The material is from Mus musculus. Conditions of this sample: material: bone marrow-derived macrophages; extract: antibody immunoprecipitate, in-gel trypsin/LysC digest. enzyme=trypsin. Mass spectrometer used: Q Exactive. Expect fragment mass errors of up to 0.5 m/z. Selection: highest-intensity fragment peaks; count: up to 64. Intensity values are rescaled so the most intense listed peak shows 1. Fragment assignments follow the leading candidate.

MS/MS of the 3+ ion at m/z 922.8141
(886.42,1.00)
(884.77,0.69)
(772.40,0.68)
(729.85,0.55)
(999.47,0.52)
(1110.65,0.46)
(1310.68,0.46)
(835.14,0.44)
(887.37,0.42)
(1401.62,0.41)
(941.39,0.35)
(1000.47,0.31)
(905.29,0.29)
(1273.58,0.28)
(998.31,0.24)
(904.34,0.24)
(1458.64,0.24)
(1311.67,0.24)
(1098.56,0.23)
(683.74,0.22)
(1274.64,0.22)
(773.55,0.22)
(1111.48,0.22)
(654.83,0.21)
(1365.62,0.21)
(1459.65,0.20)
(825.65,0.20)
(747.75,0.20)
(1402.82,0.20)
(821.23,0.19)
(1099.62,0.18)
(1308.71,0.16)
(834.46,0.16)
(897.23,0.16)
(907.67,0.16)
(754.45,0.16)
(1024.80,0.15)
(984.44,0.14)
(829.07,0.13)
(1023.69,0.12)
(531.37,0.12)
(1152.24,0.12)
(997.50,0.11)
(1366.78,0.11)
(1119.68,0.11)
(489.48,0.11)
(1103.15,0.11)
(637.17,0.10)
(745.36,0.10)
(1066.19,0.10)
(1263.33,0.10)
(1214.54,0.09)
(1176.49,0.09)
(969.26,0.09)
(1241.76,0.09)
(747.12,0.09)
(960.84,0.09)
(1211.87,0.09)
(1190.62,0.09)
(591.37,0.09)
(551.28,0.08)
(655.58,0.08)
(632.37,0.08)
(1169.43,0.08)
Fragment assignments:
- 772.40: y(6)
- 886.42: y(7) +N
- 999.47: y(8) +L
- 1098.56: y(9) +V
- 1308.71: y(11) +PI
- 654.83: y(11)²⁺
- 1365.62: y(12) +G
- 829.07: y(14)²⁺ +YQ
- 1169.43: y(19)²⁺
- 834.46: b(6)
- 997.50: b(7) +Y
- 1110.65: b(8) +L
- 1273.58: b(9) +Y
- 1401.62: b(10) +Q
- 1458.64: b(11) +G
- 729.85: b(11)²⁺
- 835.14: b(13)²⁺ +PI
- 884.77: b(14)²⁺ +V
- 941.39: b(15)²⁺ +L
- 998.31: b(16)²⁺ +N
- 1310.68: b(21)²⁺
- 773.55: y(6) iso1
- 887.37: y(7) iso1
- 1000.47: y(8) iso1
- 1099.62: y(9) iso1
- 1111.48: b(8) iso1
- 1274.64: b(9) iso1
- 1366.78: y(12) iso1
- 1459.65: b(11) iso1
Candidates:
1. [Carbamidomethyl]-FPQYLQYLYQGPIVLNPWDQVK, probability 65%
2. something else, probability 35%
Neutral mass: 2765.420 Da